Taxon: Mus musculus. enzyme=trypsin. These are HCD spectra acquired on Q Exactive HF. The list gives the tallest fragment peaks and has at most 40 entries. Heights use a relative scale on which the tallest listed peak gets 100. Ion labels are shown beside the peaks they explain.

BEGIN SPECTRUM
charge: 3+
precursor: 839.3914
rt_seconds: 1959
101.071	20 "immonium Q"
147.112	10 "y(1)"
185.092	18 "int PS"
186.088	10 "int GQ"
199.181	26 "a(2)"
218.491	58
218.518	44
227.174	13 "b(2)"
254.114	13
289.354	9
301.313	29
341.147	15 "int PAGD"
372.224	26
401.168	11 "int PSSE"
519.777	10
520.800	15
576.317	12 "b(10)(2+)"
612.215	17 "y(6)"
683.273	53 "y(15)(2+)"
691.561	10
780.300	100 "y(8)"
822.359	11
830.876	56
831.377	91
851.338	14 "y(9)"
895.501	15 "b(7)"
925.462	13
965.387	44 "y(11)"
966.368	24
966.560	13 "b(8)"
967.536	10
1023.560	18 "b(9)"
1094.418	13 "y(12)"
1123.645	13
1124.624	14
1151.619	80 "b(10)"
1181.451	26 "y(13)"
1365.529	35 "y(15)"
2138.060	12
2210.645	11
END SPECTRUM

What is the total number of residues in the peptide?
Its length is 25 residues.

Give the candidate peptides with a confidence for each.
LLQQRQQAGQPSSEGGAPAGDCCSK 0.99

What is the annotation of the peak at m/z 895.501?
m/z 895.501 is identified as b(7), representing the first 7 residues (LLQQRQQ), charge 1+.